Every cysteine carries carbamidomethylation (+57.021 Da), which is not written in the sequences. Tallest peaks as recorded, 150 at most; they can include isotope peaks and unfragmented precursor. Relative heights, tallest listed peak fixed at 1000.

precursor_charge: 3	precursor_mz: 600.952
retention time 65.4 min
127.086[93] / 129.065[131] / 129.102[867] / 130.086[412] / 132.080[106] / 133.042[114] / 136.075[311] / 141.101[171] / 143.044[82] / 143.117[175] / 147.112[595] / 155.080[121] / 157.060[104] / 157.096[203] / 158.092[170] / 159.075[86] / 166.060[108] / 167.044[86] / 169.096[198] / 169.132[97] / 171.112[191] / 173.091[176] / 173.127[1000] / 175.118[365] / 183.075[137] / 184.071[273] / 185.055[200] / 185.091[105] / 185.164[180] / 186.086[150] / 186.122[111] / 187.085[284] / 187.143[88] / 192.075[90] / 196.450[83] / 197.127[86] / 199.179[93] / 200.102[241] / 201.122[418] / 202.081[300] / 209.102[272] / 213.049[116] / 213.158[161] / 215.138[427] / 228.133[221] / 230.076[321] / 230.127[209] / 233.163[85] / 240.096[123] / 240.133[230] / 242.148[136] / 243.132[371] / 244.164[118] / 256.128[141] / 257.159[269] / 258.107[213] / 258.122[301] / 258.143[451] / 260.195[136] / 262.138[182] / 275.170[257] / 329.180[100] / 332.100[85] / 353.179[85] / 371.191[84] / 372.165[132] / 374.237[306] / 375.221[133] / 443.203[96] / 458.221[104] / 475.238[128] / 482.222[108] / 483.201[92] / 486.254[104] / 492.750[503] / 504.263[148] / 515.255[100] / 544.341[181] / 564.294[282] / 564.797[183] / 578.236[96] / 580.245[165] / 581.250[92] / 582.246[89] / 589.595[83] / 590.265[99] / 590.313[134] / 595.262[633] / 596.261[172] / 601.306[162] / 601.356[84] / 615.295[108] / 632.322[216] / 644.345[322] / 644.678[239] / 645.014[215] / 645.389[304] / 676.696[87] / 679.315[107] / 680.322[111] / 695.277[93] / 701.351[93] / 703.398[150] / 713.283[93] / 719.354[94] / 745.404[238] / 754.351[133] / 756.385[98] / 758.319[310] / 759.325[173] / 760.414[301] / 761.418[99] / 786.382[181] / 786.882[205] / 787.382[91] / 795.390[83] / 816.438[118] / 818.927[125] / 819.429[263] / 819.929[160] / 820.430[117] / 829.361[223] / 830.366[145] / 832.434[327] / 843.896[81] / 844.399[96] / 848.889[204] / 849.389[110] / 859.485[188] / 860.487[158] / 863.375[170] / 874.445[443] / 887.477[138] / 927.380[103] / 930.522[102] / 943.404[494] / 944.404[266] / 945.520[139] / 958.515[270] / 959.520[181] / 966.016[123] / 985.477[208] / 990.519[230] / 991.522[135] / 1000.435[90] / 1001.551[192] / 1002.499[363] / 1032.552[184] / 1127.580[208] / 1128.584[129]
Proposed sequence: NDGNCIHMVDTGIVQK - very high
Molecular formula: C73H121N23O26S2
Calculated monoisotopic mass: 1799.8295 Da
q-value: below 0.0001
Protein: Rap1 GTPase-GDP dissociation stimulator 1 (RAP1GDS1, A0A671UIR1)
Observed mass: 1799.834 Da
Stretches of unproven order: G3-I6
Annotated peaks: 129.10 y1-H2O, 130.09 y1-NH3, 133.04 immonium C(cam), 147.11 y1, 202.08 a2, 213.05 b2-NH3, 230.08 b2, 244.16 y4²⁺, 257.16 y2-H2O, 258.14 y2-NH3, 275.17 y2, 332.10 int GNC, 374.24 y3, 483.20 int HMVD, 544.34 y5, 564.29 y10²⁺, 564.80 y10²⁺ isotope, 645.39 y6, 760.41 y7, 761.42 y7 isotope, 786.38 y14²⁺, 786.88 y14²⁺ isotope, 787.38 y14²⁺ 2nd isotope, 843.90 y15²⁺, 844.40 y15²⁺ isotope, 859.49 y8, 860.49 y8 isotope, 990.52 y9, 991.52 y9 isotope, 1127.58 y10, 1128.58 y10 isotope
Likely co-fragmented peptide: SLQEIQELDK (2+), giving 201.12 b2, 262.14 y2, 329.18 b3, 375.22 y3, 458.22 b4, 504.26 y4, 632.32 y5, 745.40 y6, 874.45 y7, 1002.50 y8

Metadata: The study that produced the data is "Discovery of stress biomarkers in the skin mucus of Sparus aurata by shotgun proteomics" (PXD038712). The sample derives from Sparus aurata. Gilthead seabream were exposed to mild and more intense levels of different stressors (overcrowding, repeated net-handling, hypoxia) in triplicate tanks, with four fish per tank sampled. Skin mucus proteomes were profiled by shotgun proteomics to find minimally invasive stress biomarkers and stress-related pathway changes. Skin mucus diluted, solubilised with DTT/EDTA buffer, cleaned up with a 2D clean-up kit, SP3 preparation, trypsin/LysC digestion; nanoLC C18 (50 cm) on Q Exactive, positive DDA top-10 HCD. The sample: material: skin mucus; treatment: hypoxia. The proteins underwent trypsin digestion. The mass spectrometer was Q Exactive.